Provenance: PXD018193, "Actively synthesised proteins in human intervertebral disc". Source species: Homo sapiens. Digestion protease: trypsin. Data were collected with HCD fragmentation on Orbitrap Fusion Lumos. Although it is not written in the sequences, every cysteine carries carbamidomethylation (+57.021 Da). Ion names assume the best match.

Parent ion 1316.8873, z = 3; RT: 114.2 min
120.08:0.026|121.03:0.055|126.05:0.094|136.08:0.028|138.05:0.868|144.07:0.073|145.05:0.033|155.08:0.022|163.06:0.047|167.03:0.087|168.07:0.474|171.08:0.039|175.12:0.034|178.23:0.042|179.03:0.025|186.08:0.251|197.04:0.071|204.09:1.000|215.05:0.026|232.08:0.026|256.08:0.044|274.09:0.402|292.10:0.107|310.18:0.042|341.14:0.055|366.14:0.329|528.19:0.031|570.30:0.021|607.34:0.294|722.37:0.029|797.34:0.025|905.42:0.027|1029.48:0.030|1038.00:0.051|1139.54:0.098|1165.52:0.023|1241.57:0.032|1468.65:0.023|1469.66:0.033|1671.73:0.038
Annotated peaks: y2 310.18 | y5 607.34 | y6 722.37 | b5 797.34 | b11 1468.65 | HexNAc fragment 138.05 | HexNAc fragment 144.07 | HexNAc-2H2O 168.07 | HexNAc-H2O 186.08 | HexNAc 204.09 | NeuAc-H2O 274.09 | NeuAc 292.10 | HexHexNAc 366.14 | Hex2HexNAc 528.19 | Y0^2+ 1038.00 | Y1^2+ 1139.54 | imm. F 120.08 | imm. Y 136.08 | b11 isotope 1469.66
Sequences that fit:
- YFWYHN[+1872.6505]DTLLDPSLYK at M+1	good
Mods: an N-glycan of composition HexNAc3Hex6NeuAc1 on N6
Elemental formula: C172H251N25O80
Share of listed intensity explained: 83%
Bond coverage: 4 of 15
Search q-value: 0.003
From protein: Cartilage intermediate layer protein 1 (CILP, O75339)
Residues: 341-356
Neutral mass: 3947.640 Da (M+1 peak)